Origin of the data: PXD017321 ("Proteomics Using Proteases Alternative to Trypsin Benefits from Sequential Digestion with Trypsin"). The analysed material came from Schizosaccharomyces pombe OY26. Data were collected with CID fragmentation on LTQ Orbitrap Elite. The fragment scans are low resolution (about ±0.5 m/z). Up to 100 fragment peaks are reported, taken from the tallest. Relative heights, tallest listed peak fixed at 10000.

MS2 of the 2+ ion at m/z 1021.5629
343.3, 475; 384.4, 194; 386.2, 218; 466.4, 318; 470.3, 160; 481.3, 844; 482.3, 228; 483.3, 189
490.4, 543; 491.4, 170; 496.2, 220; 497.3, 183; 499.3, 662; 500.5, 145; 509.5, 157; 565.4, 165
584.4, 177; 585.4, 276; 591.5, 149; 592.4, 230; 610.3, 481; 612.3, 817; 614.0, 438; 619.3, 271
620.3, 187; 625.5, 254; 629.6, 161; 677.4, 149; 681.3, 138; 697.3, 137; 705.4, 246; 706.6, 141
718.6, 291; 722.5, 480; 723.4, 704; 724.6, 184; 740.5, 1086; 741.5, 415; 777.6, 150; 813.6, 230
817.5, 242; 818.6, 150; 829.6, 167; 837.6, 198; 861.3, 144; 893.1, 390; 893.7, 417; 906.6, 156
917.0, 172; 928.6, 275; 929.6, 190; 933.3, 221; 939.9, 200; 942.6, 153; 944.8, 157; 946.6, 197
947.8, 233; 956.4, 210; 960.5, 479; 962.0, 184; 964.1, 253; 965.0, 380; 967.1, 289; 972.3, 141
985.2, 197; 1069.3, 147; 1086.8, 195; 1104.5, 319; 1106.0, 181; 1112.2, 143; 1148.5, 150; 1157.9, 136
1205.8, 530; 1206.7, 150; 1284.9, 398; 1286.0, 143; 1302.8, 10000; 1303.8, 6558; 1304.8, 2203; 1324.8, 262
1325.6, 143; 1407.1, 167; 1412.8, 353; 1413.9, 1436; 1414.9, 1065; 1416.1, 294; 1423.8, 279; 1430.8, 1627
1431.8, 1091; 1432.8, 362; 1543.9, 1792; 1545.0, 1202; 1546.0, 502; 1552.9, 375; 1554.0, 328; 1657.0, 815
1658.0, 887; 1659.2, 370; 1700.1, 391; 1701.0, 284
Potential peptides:
  DAAKLLQPTSAEVVEFPVK (99%)
PTMs: none | Elemental formula: C93H152N22O29 | Protein: Carbamoyl phosphate synthase arginine-specific large chain, mitochondrial (arg4, O94313) | Location: 1052-1070
Annotation: 343.3 (y3), 490.4 (y4), 619.3 (y5), 718.6 (y6), 817.5 (y7), 946.6 (y8), 1104.5 (y10), 1205.8 (y11), 1302.8 (y12), 1430.8 (y13), 1543.9 (y14), 1657.0 (y15), 893.1 (y16++), 964.1 (y18++), 386.2 (b4), 499.3 (b5), 612.3 (b6), 740.5 (b7), 1324.8 (b13), 1423.8 (b14), 1552.9 (b15), 1700.1 (b16), 1284.9 (y12-H2O), 1412.8 (y13-H2O), 1413.9 (y13-NH3), 481.3 (b5-H2O), 722.5 (b7-H2O), 723.4 (b7-NH3), 491.4 (y4 iso1), 500.5 (b5 iso1), 724.6 (b7-NH3 iso1), 741.5 (b7 iso1), 818.6 (y7 iso1), 1206.7 (y11 iso1), 1286.0 (y12-H2O iso1), 1303.8 (y12 iso1), 1325.6 (b13 iso1), 1414.9 (y13-NH3 iso1), 1431.8 (y13 iso1), 1545.0 (y14 iso1), 1554.0 (b15 iso1), 1658.0 (y15 iso1), 1701.0 (b16 iso1)